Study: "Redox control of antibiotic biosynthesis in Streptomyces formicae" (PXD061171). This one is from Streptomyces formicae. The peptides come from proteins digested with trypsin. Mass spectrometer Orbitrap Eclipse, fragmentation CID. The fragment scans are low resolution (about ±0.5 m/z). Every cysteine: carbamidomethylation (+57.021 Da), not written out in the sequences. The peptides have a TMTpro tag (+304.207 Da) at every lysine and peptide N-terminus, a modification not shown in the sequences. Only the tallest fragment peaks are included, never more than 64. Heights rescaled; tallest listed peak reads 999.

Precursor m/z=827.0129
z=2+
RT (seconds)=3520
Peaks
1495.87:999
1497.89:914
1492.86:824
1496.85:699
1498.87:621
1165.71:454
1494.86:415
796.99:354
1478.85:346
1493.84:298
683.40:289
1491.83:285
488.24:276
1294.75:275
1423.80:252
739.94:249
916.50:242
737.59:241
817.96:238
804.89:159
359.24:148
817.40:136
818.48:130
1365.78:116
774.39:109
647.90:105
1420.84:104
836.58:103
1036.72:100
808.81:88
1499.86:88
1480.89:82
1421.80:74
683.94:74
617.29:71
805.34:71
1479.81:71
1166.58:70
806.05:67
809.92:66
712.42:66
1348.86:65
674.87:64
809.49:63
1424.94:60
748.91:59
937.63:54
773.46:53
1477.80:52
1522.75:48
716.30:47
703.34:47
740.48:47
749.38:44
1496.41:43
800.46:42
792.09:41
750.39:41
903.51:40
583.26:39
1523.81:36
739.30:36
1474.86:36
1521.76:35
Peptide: KVTVEEAIR - likely, 65%; KVTVEEALR - unlikely, 30%
Mass alone cannot separate the I and L versions.
Precursor neutral mass: 1652.011 Da
Identified fragments for the first candidate: y3 at 359.24; y4 at 488.24; y5 at 617.29; y6 at 716.30; y7 at 817.40; y8 at 916.50; b1 at 737.59; b2 at 836.58; b3 at 937.63; b4 at 1036.72; b5 at 1165.71; b6 at 1294.75; b6^2 at 647.90; b7 at 1365.78; b7^2 at 683.40; b8 at 1478.85; b8^2 at 739.94; y7-NH3 at 800.46; b7-NH3 at 1348.86; parent-H2O^2 at 817.96; b5 M+1 at 1166.58; b8 M+1 at 1479.81